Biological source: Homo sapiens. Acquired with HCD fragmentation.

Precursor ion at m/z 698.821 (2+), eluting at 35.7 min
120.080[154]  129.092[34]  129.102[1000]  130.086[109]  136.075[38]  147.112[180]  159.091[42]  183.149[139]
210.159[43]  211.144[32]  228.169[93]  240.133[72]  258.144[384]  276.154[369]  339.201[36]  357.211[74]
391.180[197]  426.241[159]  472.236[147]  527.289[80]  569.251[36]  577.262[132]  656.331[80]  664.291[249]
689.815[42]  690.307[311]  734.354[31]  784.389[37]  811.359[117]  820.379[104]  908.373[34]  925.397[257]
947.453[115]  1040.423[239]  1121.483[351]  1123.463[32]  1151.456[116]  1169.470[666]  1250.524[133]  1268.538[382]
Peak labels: 147.112 (y1 +K), 276.154 (y2 +E), 391.180 (y3 +D), 577.262 (y4 +W), 664.291 (y5 +S), 811.359 (y6 +F), 925.397 (y7 +N), 1040.423 (y8 +D), 1169.470 (y9 +E), 1268.538 (y10 +V), 228.169 (b2 +KV), 357.211 (b3 +E), 472.236 (b4 +D), 820.379 (b7 +NFS), 1121.483 (b9 +WD), 1250.524 (b10 +E), 129.102 (y1-H2O), 130.086 (y1-NH3), 258.144 (y2-H2O), 908.373 (y7-NH3), 1151.456 (y9-H2O), 210.159 (b2-H2O), 211.144 (b2-NH3), 339.201 (b3-H2O), 569.251 (b5-NH3), 689.815 (p-H2O++), 690.307 (p-NH3++), 120.080 (Imm-F), 159.091 (Imm-W)
Ranked matches:
1. KVEDNFSWDEK: very strong, 99%
Elemental formula: C62H89N15O22 | Observed mass: 1395.627 Da